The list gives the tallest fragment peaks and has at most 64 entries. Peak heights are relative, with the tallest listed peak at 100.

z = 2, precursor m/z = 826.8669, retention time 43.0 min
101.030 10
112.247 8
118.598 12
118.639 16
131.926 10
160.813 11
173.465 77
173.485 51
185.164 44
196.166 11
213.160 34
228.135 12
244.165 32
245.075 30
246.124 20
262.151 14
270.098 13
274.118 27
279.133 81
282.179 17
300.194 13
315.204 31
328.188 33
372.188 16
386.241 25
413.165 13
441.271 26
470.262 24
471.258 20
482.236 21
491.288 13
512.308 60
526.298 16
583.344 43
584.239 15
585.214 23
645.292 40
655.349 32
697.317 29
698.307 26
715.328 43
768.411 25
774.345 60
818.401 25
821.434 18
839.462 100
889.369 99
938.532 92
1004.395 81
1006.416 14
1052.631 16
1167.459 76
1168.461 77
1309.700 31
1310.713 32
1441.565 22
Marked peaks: y2 = 262.151; y4 = 482.236; y6 = 774.345; y7 = 889.369; y8 = 1004.395; y9 = 1167.459; y9^2 = 584.239; b2 = 213.160; b3 = 300.194; b3-18 = 282.179; a2 = 185.164; y9 iso1 = 1168.461
Interpretation: LVSWYDN[Deamidated]EYGYSR - very high, 99%
Chemical formula: C76H101N17O25
Monoisotopic mass: 1651.7155 Da
Bond coverage: 8 of 12

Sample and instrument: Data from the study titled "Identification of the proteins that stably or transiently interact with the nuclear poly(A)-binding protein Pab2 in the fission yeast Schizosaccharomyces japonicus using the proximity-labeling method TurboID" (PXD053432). The sample was prepared from Schizosaccharomyces japonicus. Experimental condition: material: vegetative cells; genotype: Pab2-TurboID fusion; treatment: bait: Pab2-TurboID proximity labeling; extract: streptavidin enrichment of biotinylated proteins. Enzyme: trypsin. Mass spectrometer: Orbitrap Fusion. Fragmentation method: HCD.